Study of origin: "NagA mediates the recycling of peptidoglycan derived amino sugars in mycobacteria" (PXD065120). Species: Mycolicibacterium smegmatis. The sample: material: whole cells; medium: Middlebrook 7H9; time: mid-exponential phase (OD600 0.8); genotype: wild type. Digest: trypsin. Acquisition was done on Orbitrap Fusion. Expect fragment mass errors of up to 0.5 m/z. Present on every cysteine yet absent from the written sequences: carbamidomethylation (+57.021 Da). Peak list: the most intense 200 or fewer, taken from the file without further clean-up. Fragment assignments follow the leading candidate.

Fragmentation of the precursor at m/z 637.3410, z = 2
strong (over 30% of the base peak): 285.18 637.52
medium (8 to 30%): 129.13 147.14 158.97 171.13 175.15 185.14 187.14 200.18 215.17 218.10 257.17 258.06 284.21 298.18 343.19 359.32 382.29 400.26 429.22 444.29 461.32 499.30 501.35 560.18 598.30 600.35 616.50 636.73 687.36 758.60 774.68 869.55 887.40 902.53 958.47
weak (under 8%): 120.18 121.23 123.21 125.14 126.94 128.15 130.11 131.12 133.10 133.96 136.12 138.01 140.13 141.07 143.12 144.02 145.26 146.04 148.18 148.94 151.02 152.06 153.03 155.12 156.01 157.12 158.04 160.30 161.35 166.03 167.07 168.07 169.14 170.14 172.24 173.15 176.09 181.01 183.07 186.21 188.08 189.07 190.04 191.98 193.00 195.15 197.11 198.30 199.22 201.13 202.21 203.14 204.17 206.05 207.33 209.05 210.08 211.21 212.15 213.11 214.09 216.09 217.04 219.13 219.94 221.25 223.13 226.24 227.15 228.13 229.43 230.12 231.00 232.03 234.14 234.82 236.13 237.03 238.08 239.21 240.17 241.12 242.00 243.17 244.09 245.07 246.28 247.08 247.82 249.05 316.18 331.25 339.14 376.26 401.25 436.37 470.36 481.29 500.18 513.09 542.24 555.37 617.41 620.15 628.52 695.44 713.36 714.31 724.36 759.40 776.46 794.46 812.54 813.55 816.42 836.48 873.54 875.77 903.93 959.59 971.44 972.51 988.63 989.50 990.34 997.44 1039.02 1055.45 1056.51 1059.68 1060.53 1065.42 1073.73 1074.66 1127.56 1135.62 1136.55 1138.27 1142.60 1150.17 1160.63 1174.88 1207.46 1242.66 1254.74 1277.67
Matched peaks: 501.35 [y5], 175.15 [y1], 257.17 [y2-17], 887.40 [y9], 758.60 [y8], 187.14 [a2], 687.36 [y7], 958.47 [y10], 616.50 [y6], 298.18 [b3-18], 444.29 [y4], 215.17 [b2], 959.59 [y10 isotope], 331.25 [y3], 628.52 [precursor-18^2+], 1059.68 [y11], 316.18 [b3], 617.41 [y6 isotope], 197.11 [b2-18], 157.12 [y1-18], 1060.53 [y11 isotope], 1160.63 [y12], 1142.60 [y12-18]
Putative peptide: LTTAEAAN[+0.9840]GIGVR, 99%
Modifications: deamidation on N8 | Molecular formula: C53H92N16O20 | Precursor mass error: +0.1 ppm | Backbone bonds with an ion: 11 of 12 | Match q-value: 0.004 | Precursor neutral mass: 1272.667 Da | Order not shown by the fragments: G11-V12